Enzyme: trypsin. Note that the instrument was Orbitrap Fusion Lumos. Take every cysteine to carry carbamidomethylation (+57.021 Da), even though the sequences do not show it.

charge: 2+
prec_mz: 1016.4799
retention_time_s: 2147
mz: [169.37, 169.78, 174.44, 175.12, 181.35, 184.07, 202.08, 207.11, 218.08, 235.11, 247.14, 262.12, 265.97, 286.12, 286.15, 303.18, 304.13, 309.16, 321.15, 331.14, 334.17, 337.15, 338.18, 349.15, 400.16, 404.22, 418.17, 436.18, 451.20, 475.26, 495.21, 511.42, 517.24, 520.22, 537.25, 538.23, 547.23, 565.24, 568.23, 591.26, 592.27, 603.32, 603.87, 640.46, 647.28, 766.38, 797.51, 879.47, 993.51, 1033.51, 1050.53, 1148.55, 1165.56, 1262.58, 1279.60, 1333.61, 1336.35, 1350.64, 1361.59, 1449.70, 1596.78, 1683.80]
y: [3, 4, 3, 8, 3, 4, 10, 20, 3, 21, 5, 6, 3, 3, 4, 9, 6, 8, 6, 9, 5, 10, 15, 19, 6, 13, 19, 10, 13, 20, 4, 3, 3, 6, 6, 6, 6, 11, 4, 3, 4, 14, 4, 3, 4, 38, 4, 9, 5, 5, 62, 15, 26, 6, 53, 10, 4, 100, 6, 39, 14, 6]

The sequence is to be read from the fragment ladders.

The precursor, m/z 1016.4799 with charge state 2+, has neutral mass 2030.945 Da.

y series read C-terminus first; origin at water plus a proton (19.018):
y1 175.12: +156.10 = R
y2 303.18: +128.06 = Q
y3 404.22: +101.04 = T
y4 475.26: +71.04 = A
y5 603.32: +128.06 = Q
y6 766.38: +163.06 = Y
y7 879.47: +113.09 = L/I
y8 993.51: +114.04 = N
y9 1050.53: +57.02 = G
y10 1165.56: +115.03 = D
y11 1279.60: +114.04 = N
y12 1350.64: +71.04 = A
y13 1449.70: +99.06 = V
y14 1596.78: +147.08 = F
y15 1683.80: +87.02 = S
Going from the last y ion to the whole peptide (MH+): 348.15 = a stretch of undetermined residues

Take a proton (1.007) as the start and read the b series from the N-terminus:
b2 235.11: +234.10 = perhaps A + Y, or F + S, or H + P (order unknown)
b3 349.15: +114.04 = N
b4 436.18: +87.03 = S

Partial sequence: [234.10 Da]NSFVANDGNLYQATQR. Leu and Ile weigh the same, so both are written L.

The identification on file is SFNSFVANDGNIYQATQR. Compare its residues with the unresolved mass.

234.10 = SF (calculated 234.100)
Total: 2030.945 Da calculated, 2030.945 Da from the precursor.

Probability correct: 99%
What each peak is:
175.12,y1
184.07,internal-NS-H2O
202.08,internal-NS
207.11,a2
235.11,b2
247.14,internal-FV
262.12,internal-FN
286.15,y2-NH3
303.18,y2
321.15,a3
331.14,b3-H2O
334.17,internal-SFV
349.15,b3
404.22,y3
418.17,b4-H2O
436.18,b4
475.26,y4
565.24,b5-H2O
603.32,y5
766.38,y6
879.47,y7
993.51,y8
1033.51,y9-NH3
1050.53,y9
1165.56,y10
1262.58,y11-NH3
1279.60,y11
1333.61,y12-NH3
1350.64,y12
1449.70,y13
1596.78,y14
1683.80,y15